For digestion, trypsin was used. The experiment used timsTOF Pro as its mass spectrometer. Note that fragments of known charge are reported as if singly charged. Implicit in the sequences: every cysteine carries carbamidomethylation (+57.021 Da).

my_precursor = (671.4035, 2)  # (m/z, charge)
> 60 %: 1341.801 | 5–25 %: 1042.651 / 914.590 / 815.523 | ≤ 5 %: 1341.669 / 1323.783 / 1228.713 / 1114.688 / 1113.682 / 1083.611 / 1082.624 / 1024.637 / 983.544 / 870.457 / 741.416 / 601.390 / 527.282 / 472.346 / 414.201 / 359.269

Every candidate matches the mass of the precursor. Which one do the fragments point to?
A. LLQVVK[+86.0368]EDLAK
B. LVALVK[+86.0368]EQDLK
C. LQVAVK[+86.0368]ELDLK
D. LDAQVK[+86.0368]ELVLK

Answer: D
Matched b and y fragment ions: 1 for A, 2 for B, 2 for C and 12 for D.

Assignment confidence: 90%
Peak assignments: y3 (359.269); y4 (472.346); y5 (601.390); y6 (815.523); y7 (914.590); y8 (1042.651); y9 (1113.682); y10 (1228.713); b5 (527.282); b6 (741.416); b7 (870.457); b8 (983.544); y8-H2O (1024.637); parent (1341.801); DAQV internal (414.201); y9 isotope (1114.688)